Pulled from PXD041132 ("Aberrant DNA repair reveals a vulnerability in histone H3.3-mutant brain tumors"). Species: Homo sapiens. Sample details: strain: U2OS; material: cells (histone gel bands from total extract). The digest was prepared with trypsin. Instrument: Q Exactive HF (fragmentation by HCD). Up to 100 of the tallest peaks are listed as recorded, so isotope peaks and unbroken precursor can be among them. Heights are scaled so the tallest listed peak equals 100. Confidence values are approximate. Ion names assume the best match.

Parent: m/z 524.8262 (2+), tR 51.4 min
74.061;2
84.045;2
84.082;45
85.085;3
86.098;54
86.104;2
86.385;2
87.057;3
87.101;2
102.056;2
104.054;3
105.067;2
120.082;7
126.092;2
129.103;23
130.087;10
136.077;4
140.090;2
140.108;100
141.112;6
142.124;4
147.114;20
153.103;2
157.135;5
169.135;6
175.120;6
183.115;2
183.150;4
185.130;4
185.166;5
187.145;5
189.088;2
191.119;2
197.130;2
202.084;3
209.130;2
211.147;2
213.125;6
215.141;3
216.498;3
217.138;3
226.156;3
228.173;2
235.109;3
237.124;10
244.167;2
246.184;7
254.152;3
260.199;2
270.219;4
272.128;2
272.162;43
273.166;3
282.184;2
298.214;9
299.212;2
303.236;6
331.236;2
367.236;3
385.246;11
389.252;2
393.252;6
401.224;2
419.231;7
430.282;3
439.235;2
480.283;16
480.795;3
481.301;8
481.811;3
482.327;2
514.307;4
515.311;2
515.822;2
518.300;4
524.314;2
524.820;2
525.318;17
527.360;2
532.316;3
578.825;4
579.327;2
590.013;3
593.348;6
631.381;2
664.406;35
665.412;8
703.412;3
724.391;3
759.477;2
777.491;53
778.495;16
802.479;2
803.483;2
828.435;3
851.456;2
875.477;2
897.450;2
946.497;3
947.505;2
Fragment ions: 147.11 is y1, 246.18 is y2, 393.25 is y3, 480.28 is y4, 664.41 is y5, 777.49 is y6, 389.25 is y6²⁺, 272.16 is b2, 385.25 is b3, 129.10 is y1-H2O, 130.09 is y1-NH3, 228.17 is y2-H2O, 759.48 is y6-H2O, 254.15 is b2-H2O, 367.24 is b3-H2O, 244.17 is a2, 515.82 is precursor-H2O²⁺, 235.11 is int SF, 270.22 is int K(+56.03)I-CO, 298.21 is int K(+56.03)I, 419.23 is int K(+56.03)SF, 518.30 is int K(+56.03)SFV, 532.32 is int IK(+56.03)SF, 84.08 is imm(K-NH3), 86.10 is imm(L/I), 120.08 is imm(F), 85.09 is imm(K-NH3) M+1, 273.17 is b2 M+1, 665.41 is y5 M+1, 778.50 is y6 M+1
Proposed peptide: SK(+56.03)IK(+56.03)SFVK
Probability correct: 0.90
Alternatives: nothing close
PTMs: propionylation on K2 and propionylation on K4 | Formula: C50H85N11O13 | Share of listed intensity explained: 56% | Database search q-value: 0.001 | Protein: Large ribosomal subunit protein eL27 (RPL27, P61353) | Measured neutral mass: 1047.638 Da